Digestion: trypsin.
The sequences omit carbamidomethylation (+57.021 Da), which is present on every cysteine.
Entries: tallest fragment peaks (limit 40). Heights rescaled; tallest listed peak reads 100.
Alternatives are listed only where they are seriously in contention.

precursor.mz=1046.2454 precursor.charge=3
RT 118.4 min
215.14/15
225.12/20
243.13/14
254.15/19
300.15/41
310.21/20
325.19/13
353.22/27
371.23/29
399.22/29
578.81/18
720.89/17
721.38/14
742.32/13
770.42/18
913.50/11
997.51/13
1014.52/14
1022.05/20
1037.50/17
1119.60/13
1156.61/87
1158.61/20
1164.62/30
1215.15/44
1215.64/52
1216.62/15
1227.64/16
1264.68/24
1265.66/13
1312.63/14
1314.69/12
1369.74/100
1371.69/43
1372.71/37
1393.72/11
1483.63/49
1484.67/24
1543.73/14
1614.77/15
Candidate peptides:
1) ELGVPLVTGDIPGVAVIIGSAPTAQEGVDLVK with a sodium ion in place of a proton (+21.982 Da); the site is not settled [0.40]
Peak annotations: 215.14 (a2); 225.12 (b2-H2O); 243.13 (b2); 254.15 (int GVP); 300.15 (b3); 310.21 (int VPL); 325.19 (int PGVA); 371.23 (a4); 399.22 (b4); 578.81 (y11^2); 1156.61 (y11); 1164.62 (y24^2); 1215.15 (y25^2); 1227.64 (y12); 1264.68 (y26^2); 1314.69 (y13); 1369.74 (b14); 1371.69 (y14)